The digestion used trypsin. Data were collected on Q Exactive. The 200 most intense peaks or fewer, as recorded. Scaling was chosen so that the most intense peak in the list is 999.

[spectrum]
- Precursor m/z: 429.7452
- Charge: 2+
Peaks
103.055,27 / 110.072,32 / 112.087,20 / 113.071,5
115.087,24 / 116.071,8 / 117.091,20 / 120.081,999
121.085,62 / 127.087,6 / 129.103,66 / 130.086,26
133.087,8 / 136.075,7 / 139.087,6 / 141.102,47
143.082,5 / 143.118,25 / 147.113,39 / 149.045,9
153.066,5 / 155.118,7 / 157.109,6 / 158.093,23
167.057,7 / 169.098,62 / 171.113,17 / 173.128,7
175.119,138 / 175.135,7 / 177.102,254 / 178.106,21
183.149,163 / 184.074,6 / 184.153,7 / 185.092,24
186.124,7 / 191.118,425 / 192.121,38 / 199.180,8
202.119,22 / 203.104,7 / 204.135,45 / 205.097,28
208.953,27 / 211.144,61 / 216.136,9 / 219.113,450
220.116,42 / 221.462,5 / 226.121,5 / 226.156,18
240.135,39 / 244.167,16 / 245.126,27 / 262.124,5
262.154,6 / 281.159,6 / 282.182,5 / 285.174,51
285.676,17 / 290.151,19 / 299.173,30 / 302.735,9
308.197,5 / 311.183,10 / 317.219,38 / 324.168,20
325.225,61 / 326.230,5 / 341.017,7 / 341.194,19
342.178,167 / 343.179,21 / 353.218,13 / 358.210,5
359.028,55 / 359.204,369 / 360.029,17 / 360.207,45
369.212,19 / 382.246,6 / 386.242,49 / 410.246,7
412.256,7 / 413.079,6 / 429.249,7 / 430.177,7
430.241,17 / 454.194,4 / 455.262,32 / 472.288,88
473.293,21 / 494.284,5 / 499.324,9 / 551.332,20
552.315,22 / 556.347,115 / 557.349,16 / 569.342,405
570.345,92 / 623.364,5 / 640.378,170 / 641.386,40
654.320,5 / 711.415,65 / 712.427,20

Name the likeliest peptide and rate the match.
FAAPLPSR
ID confidence: very high
Could also be: none in contention

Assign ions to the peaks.
ion	m/z
F immonium	120.081
b2+	219.113
a2+	191.118
y5+	569.342
y3+	359.204
y6+	640.378
y3-NH3+	342.178
PL-CO internal	183.149
y1+	175.119
y5+ isotope	570.345
y4+	472.288
y7+	711.415
AP internal	169.098
F immonium isotope	121.085
PL internal	211.144
y5++	285.174
AP-CO internal	141.102
y3+ isotope	360.207
b2+ isotope	220.116
y6+ isotope	641.386
AAP internal	240.135
a2+ isotope	192.121
y4-NH3+	455.262
y2-NH3+	245.126
PS internal	185.092
AA-CO internal	115.087
y1-NH3+	158.093
y5-NH3+	552.315
y4+ isotope	473.293
y3-NH3+ isotope	343.179
y5-H2O+	551.332
R-NH3 immonium	112.087
y3-H2O+	341.194
b3+	290.151
y5++ isotope	285.676
AAPL internal	353.218
PL-CO internal isotope	184.153
y1-H2O+	157.109
y2+	262.154
AA internal	143.082
APL internal	282.182
PLP internal	308.197

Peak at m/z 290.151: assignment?
You are looking at b3+ at m/z 290.151, which corresponds to the first 3 residues (FAA), charge 1+.

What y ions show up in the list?
y1, y2, y3, y4, y5, y6 and y7.

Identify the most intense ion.
m/z 120.081 corresponds to F immonium, i.e. the immonium ion of phenylalanine.

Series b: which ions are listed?
b2 and b3.